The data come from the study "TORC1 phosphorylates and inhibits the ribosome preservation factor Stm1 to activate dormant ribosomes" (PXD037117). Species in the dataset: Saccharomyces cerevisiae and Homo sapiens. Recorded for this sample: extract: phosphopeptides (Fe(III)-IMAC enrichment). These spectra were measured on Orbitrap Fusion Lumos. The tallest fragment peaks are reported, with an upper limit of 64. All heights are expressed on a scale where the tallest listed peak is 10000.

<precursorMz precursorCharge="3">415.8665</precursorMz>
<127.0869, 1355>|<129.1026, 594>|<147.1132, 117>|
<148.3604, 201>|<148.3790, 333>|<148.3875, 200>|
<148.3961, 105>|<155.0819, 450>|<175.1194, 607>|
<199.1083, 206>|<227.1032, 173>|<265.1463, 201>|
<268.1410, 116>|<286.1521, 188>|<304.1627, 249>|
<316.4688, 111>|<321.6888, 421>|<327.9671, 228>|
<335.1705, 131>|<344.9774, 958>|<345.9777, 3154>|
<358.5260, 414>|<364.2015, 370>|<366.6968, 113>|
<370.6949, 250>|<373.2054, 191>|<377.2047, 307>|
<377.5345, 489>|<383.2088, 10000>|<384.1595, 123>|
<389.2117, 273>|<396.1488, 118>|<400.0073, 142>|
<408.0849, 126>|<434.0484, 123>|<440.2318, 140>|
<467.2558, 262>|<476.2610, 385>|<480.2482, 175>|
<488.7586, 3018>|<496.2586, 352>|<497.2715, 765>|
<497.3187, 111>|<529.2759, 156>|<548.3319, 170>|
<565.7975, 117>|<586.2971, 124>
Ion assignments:
y1 +R 175.1194
y2 +E 304.1627
b2 +GP 155.0819
y2-H2O 286.1521
y4-H3PO4 529.2759
y4-H3PO4²⁺ 265.1463
y5-H3PO4 586.2971
y7-H3PO4²⁺ 370.6949
y9-H3PO4²⁺ 497.2715
a2 127.0869
p-H3PO4³⁺ 383.2088
First choice: GPPRGPGS[+79.9663]RER [high]
Modifications: phosphorylation on S8 | Chemical formula: C47H81N20O18P | Precursor error: +0.1 ppm | Intensity explained: 50% | Cleavages seen: 3 of 10 | Precursor neutral mass: 1244.578 Da | Order not shown by the fragments: G1-P2, P3-R9